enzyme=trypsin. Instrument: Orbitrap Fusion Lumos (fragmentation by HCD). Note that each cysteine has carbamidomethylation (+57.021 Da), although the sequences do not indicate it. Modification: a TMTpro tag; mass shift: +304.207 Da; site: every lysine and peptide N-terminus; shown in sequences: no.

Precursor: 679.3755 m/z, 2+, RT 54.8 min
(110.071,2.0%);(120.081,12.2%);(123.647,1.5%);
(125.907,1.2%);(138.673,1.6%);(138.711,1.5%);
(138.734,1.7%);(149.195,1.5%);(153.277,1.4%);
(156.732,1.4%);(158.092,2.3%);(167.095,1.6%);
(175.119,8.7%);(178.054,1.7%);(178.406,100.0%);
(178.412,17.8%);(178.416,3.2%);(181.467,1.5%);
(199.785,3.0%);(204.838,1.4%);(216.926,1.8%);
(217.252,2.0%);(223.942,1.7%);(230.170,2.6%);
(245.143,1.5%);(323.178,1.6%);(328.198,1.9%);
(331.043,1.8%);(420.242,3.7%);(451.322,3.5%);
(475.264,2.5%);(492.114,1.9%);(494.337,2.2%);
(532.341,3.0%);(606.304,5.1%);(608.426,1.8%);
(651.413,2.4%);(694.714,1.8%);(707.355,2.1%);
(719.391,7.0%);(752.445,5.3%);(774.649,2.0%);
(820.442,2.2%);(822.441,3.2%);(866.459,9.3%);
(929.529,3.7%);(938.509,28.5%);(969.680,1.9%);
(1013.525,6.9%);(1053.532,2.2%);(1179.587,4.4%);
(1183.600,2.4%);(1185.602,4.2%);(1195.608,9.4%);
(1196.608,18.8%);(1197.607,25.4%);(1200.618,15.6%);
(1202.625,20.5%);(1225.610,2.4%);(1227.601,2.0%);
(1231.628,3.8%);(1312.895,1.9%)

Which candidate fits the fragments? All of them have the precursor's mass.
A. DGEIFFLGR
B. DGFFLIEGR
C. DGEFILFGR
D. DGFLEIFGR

Option: A; peptide: DGEIFFLGR. The counts of b and y ions that match are 8 for A, 3 for B, 6 for C and 4 for D.

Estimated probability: 99%
Marked peaks: 120.081 imm(F), 158.092 y1-NH3, 175.119 y1, 328.198 y3-NH3, 420.242 b1, 475.264 y4-NH3, 606.304 b3, 719.391 b4, 752.445 y6, 866.459 b5, 938.509 y8, 1013.525 b6